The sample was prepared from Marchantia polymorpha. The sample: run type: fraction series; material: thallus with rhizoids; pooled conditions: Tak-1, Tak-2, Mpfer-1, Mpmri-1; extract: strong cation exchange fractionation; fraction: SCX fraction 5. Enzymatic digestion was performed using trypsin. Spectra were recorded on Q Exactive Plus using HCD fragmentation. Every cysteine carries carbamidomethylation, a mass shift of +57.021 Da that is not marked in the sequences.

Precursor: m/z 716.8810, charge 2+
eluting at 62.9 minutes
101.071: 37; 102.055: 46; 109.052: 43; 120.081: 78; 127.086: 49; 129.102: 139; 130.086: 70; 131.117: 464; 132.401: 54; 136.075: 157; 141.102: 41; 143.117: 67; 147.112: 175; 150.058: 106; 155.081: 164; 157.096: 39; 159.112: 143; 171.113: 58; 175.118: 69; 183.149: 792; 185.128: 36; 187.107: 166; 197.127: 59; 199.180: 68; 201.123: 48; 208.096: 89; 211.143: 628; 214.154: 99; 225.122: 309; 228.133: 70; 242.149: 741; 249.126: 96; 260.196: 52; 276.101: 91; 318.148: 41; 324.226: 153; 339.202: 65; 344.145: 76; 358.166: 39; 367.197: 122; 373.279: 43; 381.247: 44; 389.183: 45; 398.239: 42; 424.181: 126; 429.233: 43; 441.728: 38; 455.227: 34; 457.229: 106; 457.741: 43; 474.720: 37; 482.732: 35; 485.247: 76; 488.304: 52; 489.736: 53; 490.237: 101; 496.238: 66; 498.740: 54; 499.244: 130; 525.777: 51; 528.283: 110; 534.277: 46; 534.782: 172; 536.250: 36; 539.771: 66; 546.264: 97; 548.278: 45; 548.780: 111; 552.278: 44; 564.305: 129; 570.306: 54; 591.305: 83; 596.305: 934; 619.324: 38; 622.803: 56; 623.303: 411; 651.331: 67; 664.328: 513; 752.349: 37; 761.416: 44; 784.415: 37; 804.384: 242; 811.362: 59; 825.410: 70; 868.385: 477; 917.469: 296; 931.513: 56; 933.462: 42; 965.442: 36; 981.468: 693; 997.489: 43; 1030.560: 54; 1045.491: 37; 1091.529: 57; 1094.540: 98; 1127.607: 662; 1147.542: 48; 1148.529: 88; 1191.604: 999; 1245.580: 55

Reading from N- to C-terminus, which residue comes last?
Lysine, symbol K.

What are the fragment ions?
147.112 (y1) | 367.197 (y3) | 496.238 (y4) | 664.328 (y6) | 811.362 (y7) | 868.385 (y8) | 981.468 (y9) | 1191.604 (y11) | 596.305 (y11(2+)) | 242.149 (b2) | 339.202 (b3) | 129.102 (y1-18) | 130.086 (y1-17) | 804.384 (y8-64) | 917.469 (y9-64) | 1030.560 (y10-64) | 1127.607 (y11-64) | 564.305 (y11-64(2+)) | 651.331 (y12-18(2+)) | 225.122 (b2-17) | 214.154 (a2) | 318.148 (internal IGM[Oxidation]) | 324.226 (internal PII) | 381.247 (internal PIIG) | 528.283 (internal PIIGM[Oxidation]) | 101.071 (immonium Q) | 102.055 (immonium E) | 136.075 (immonium Y)

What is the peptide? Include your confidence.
{"IQPIIGM[Oxidation]PAEGYK": "very high"}